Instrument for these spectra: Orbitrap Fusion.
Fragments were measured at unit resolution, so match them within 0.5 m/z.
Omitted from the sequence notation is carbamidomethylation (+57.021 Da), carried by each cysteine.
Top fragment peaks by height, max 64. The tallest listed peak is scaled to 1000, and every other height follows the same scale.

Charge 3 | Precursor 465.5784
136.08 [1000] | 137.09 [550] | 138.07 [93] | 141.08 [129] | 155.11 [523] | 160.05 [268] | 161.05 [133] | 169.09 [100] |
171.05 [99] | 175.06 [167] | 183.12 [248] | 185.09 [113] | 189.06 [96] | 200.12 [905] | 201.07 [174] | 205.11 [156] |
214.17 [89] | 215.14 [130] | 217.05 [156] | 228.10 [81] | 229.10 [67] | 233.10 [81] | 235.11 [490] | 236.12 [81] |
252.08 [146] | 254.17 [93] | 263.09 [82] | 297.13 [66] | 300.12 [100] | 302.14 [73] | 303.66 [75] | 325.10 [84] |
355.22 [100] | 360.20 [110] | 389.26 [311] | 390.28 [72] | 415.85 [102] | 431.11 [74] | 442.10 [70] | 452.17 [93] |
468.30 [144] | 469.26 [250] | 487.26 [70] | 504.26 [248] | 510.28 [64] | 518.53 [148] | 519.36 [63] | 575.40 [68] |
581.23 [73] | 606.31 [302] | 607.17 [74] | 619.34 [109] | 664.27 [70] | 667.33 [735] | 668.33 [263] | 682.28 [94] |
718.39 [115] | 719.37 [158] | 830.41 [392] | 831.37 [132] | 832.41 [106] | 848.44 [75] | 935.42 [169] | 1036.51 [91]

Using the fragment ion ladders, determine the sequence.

Precursor m/z 465.5784, charge 3+, neutral mass 1393.713 Da.

Reading from the C-terminal end, the y series starts at water plus a proton (19.018):
y? 155.11: +136.09 = residues not identified by this step
y? 254.17: +99.06 = V
y? 355.22: +101.05 = T
y? 469.26: +114.04 = N
y? 606.31: +137.05 = H
y? 719.37: +113.06 = L/I
y? 848.44: +129.07 = E
y? 935.42: +86.98 = S
y? 1036.51: +101.09 = T
What is left from the last y ion to MH+: 358.21 = residues not identified by this step

What the steps support is [358.21 Da]TSELHNTV[136.09 Da]; they leave the rest open. L = Leu or Ile.

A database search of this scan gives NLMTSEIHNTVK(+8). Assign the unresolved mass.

- NLM: calculated 358.167, observed 358.21
- K(+8): calculated 136.109, observed 136.09
Total: 1393.711 Da calculated, 1393.713 Da from the precursor.

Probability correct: 0.99
Annotation: 155.11 y1, 200.12 a2, 228.10 b2, 235.11 y4++, 254.17 y2, 303.66 y5++, 355.22 y3, 360.20 y6++, 415.85 y7-H2O++, 442.10 b4-H2O, 468.30 y8++, 469.26 y4, 575.40 y10-H2O++, 606.31 y5, 607.17 y5 isotope, 719.37 y6, 848.44 y7, 935.42 y8, 1036.51 y9